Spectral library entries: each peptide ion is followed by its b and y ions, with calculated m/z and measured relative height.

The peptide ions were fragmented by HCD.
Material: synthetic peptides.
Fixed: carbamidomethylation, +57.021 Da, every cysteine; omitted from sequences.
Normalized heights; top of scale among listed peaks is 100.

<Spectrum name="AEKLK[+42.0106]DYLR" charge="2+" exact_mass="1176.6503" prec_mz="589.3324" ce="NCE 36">
<mzs>175.12 201.09 288.20 329.18 368.70 425.25 442.27 451.27 489.29 553.81 566.29 612.37 727.40 736.40 849.48 977.58 1106.62</mzs>
<intensities>23.0 10.0 6.0 3.0 1.0 3.0 16.0 43.0 45.0 5.0 33.0 3.0 3.0 86.0 100.0 33.0 2.0</intensities>
<label>"y1" "b2" "y2" "b3" "y5++" "y6++" "b4" "y3" "y7++" "y8++" "y4" "b5" "b6" "y5" "y6" "y7" "y8"</label>
</Spectrum>

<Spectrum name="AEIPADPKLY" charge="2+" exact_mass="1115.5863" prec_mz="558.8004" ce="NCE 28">
<mzs>182.08 201.09 295.17 314.17 402.22 423.26 458.76 520.31 635.34 706.38 803.43 916.51 935.52</mzs>
<intensities>4.0 66.0 3.0 13.0 81.0 1.0 16.0 38.0 5.0 6.0 100.0 6.0 1.0</intensities>
<label>"y1" "b2" "y2" "b3" "y7++" "y3" "y8++" "y4" "y5" "y6" "y7" "y8" "b9"</label>
</Spectrum>

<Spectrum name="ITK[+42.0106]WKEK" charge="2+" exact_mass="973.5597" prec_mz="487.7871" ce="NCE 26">
<mzs>147.11 215.14 276.16 380.72 385.24 404.25 431.25 571.32 590.33 760.44 828.46 861.48</mzs>
<intensities>16.0 35.0 14.0 29.0 10.0 12.0 100.0 4.0 38.0 90.0 15.0 87.0</intensities>
<label>"y1" "b2" "y2" "y5++" "b3" "y3" "y6++" "b4" "y4" "y5" "b6" "y6"</label>
</Spectrum>

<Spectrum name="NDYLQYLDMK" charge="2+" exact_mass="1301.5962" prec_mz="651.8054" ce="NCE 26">
<mzs>147.11 230.08 278.15 393.14 393.18 455.74 506.26 537.27 634.28 669.33 797.39 910.47 1073.53 1188.56</mzs>
<intensities>16.0 65.0 27.0 87.0 16.0 2.0 19.0 5.0 9.0 63.0 86.0 100.0 66.0 9.0</intensities>
<label>"y1" "b2" "y2" "b3" "y3" "y7++" "y4" "y8++" "b5" "y5" "y6" "y7" "y8" "y9"</label>
</Spectrum>

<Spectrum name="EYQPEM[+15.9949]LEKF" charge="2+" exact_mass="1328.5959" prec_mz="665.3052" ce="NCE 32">
<mzs>166.09 293.11 294.18 421.17 423.22 455.22 536.31 683.34 812.39 907.39 909.44 1037.50</mzs>
<intensities>14.0 11.0 32.0 12.0 19.0 18.0 8.0 12.0 7.0 1.0 100.0 4.0</intensities>
<label>"y1" "b2" "y2" "b3" "y3" "y7++" "y4" "y5" "y6" "b7" "y7" "y8"</label>
</Spectrum>

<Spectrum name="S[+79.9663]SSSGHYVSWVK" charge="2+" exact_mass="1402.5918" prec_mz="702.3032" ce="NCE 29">
<mzs>147.11 246.18 255.04 342.07 432.26 459.75 488.26 519.29 531.77 575.29 618.36 618.80 623.18 781.42 786.25 885.31 918.48 972.35 975.50 1062.54 1149.57 1158.43 1257.49</mzs>
<intensities>100.0 51.0 8.0 3.0 17.0 24.0 19.0 59.0 42.0 54.0 36.0 36.0 10.0 59.0 9.0 13.0 25.0 8.0 33.0 34.0 4.0 15.0 14.0</intensities>
<label>"y1" "y2" "b2" "b3" "y3" "y7++" "y8++" "y4" "y9++" "y10++" "y5" "y11++" "b6" "y6" "b7" "b8" "y7" "b9" "y8" "y9" "y10" "b10" "b11"</label>
</Spectrum>

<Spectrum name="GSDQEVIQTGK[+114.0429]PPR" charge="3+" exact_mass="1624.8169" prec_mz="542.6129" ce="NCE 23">
<mzs>145.06 175.12 185.12 260.09 306.18 334.70 369.22 385.22 388.15 449.25 505.79 517.19 555.32 611.36 616.26 619.85 629.31 668.38 683.88 729.34 741.39 769.43 857.40 897.49 1010.57</mzs>
<intensities>17.0 5.0 10.0 9.0 6.0 15.0 100.0 35.0 19.0 45.0 66.0 19.0 46.0 18.0 34.0 66.0 5.0 45.0 26.0 17.0 53.0 67.0 7.0 14.0 9.0</intensities>
<label>"b2" "y1" "y3++" "b3" "y4++" "y5++" "y3" "y6++" "b4" "y7++" "y8++" "b5" "y9++" "y4" "b6" "y10++" "b11++" "y5" "y11++" "b7" "y12++" "y6" "b8" "y7" "y8"</label>
</Spectrum>

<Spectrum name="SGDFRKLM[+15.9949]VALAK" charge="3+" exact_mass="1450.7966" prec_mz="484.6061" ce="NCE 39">
<mzs>145.06 147.11 218.15 260.09 331.23 346.18 402.27 402.72 407.16 476.24 501.34 523.33 525.77 561.29 563.26 596.87 617.83 648.37 654.38 682.89 691.35 804.44 951.47 1121.58</mzs>
<intensities>45.0 100.0 64.0 25.0 21.0 1.0 25.0 12.0 1.0 17.0 11.0 2.0 9.0 12.0 9.0 7.0 3.0 3.0 3.0 4.0 17.0 7.0 5.0 3.0</intensities>
<label>"b2" "y1" "y2" "b3" "y3" "b6++" "y4" "b7++" "b4" "b8++" "y5" "y9++" "b9++" "b10++" "b5" "y10++" "b11++" "y6" "y11++" "y12++" "b6" "b7" "b8" "b10"</label>
</Spectrum>

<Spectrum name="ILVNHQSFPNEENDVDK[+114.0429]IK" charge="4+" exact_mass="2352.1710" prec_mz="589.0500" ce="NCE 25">
<mzs>147.11 227.18 260.20 326.24 358.72 396.72 416.23 470.26 473.25 502.33 537.77 575.80 602.30 617.36 640.33 659.32 676.65 698.67 704.85 707.84 709.67 716.43 736.36 747.37 761.87 781.38 792.44 819.38 831.46 939.50 945.50 957.45 1074.54 1150.60 1203.59 1317.63</mzs>
<intensities>20.0 45.0 10.0 4.0 7.0 5.0 3.0 8.0 10.0 16.0 5.0 13.0 5.0 100.0 27.0 4.0 3.0 4.0 9.0 68.0 41.0 34.0 5.0 42.0 8.0 7.0 15.0 11.0 31.0 41.0 44.0 3.0 12.0 4.0 4.0 4.0</intensities>
<label>"y1" "b2" "y2" "b3" "y5++" "b7++" "y6++" "b8++" "y7++" "y3" "y8++" "b10++" "y9++" "y4" "b11++" "y10++" "y16+++" "b17+++" "b12++" "y11++" "y17+++" "y5" "b18+++" "y18+++" "b13++" "y12++" "b7" "b14++" "y6" "b8" "y7" "y15++" "y8" "b10" "y9" "y10"</label>
</Spectrum>

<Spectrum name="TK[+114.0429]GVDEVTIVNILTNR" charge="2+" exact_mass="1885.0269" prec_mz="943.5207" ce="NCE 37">
<mzs>175.12 289.16 344.19 390.21 401.21 500.28 503.29 615.31 616.38 730.42 744.35 829.49 843.42 942.57 1043.62 1142.69 1271.73 1386.76 1485.83 1542.85</mzs>
<intensities>23.0 8.0 22.0 14.0 17.0 7.0 30.0 6.0 15.0 39.0 4.0 49.0 6.0 33.0 100.0 48.0 50.0 69.0 21.0 89.0</intensities>
<label>"y1" "y2" "b2" "y3" "b3" "b4" "y4" "b5" "y5" "y6" "b6" "y7" "b7" "y8" "y9" "y10" "y11" "y12" "y13" "y14"</label>
</Spectrum>

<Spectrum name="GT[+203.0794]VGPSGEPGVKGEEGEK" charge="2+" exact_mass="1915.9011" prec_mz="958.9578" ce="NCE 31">
<mzs>147.11 276.16 333.18 462.22 515.26 608.30 648.28 700.34 728.85 776.38 778.38 875.45 932.47 1029.52 1158.56 1215.59 1302.62 1399.67 1456.69 1555.76</mzs>
<intensities>5.0 1.0 12.0 9.0 3.0 2.0 17.0 43.0 88.0 15.0 43.0 1.0 2.0 100.0 6.0 14.0 4.0 17.0 14.0 1.0</intensities>
<label>"y1" "y2" "y3" "y4" "y10++" "y12++" "y6" "y14++" "y15++" "y7" "y16++" "y8" "y9" "y10" "y11" "y12" "y13" "y14" "y15" "y16"</label>
</Spectrum>

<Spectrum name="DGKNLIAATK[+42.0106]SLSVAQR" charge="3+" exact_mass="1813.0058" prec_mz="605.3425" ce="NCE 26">
<mzs>175.12 301.15 303.18 321.18 337.20 356.70 374.21 392.22 442.75 465.77 473.28 516.30 527.80 528.28 551.81 560.32 571.31 587.33 627.86 641.36 643.88 671.37 673.40 712.40 760.43 783.44 850.00 884.48 930.54 1031.58 1054.59 1102.62 1141.62 1173.66</mzs>
<intensities>9.0 2.0 9.0 1.0 4.0 4.0 33.0 4.0 4.0 12.0 29.0 22.0 4.0 12.0 5.0 98.0 11.0 7.0 2.0 30.0 2.0 7.0 44.0 28.0 100.0 29.0 12.0 15.0 23.0 13.0 5.0 2.0 5.0 2.0</intensities>
<label>"y1" "b3" "y2" "b6++" "y6++" "b7++" "y3" "b8++" "b9++" "y8++" "y4" "y9++" "b10++" "b5" "y10++" "y5" "b11++" "y11++" "b12++" "b6" "y12++" "b13++" "y6" "b7" "y7" "b8" "y16++" "b9" "y8" "y9" "b10" "y10" "b11" "y11"</label>
</Spectrum>

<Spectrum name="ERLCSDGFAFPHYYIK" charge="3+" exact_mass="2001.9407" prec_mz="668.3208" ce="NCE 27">
<mzs>147.11 260.20 286.15 362.19 409.68 410.72 423.26 483.21 484.26 518.73 519.77 559.27 586.32 592.26 593.31 621.82 709.32 723.38 761.32 790.85 818.35 820.44 859.41 872.38 928.92 965.41 967.50 1036.45 1038.54 1183.52</mzs>
<intensities>17.0 5.0 1.0 10.0 4.0 56.0 6.0 14.0 16.0 14.0 6.0 4.0 12.0 4.0 1.0 5.0 12.0 13.0 17.0 15.0 41.0 100.0 1.0 19.0 10.0 31.0 21.0 61.0 15.0 20.0</intensities>
<label>"y1" "y2" "b2" "y5++" "b7++" "y6++" "y3" "b8++" "y7++" "b9++" "y8++" "b4" "y4" "b10++" "y9++" "y10++" "b12++" "y5" "b6" "b13++" "b7" "y6" "y14++" "b14++" "b15++" "b8" "y7" "b9" "y8" "b10"</label>
</Spectrum>

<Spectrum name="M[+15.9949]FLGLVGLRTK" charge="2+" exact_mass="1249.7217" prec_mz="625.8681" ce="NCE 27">
<mzs>147.11 248.16 295.11 404.26 408.20 422.27 465.22 478.82 502.29 517.35 552.35 552.82 574.37 578.30 673.44 677.37 734.39 786.52 843.54 956.63 1003.58 1103.69</mzs>
<intensities>3.0 6.0 65.0 11.0 65.0 3.0 16.0 17.0 2.0 6.0 5.0 3.0 70.0 16.0 54.0 10.0 1.0 16.0 100.0 46.0 4.0 5.0</intensities>
<label>"y1" "y2" "b2" "y3" "b3" "y8++" "b4" "y9++" "b9++" "y4" "y10++" "b10++" "y5" "b5" "y6" "b6" "b7" "y7" "y8" "y9" "b9" "y10"</label>
</Spectrum>